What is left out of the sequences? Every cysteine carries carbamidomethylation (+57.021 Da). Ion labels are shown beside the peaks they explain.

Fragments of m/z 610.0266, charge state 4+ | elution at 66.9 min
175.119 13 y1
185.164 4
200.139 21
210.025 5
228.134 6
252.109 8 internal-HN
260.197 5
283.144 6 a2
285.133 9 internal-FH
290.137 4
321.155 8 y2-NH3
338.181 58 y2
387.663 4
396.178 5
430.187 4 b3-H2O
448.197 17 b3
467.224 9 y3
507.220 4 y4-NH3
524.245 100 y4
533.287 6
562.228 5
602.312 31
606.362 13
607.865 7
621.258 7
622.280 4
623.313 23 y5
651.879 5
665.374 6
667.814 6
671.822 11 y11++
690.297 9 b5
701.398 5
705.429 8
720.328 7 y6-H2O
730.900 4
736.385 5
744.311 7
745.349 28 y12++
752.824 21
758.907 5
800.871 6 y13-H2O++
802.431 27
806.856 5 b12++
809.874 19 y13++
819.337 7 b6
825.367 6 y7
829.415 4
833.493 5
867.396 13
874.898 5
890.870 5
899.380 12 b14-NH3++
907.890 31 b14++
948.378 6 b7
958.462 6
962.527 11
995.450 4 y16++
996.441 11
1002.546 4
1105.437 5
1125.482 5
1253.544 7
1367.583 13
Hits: {"YFHNQEEFVRFDSDVGEYR": "99%"}
PTMs: none
Molecular formula: C110H149N29O35
Precursor error: +0.1 ppm
Explained intensity: 56%
Cleavages seen: 11 of 18
Order taken from the database: Y1-H3, N4-Q5, V9-D12, S13-D14

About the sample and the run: Material from Homo sapiens was analysed. Experimental condition: material: lung tissue; clinical group: lung adenocarcinoma tumor; method: nanoLC-MS/MS, Q Exactive Plus, data-dependent, label-free. Fragmentation: HCD.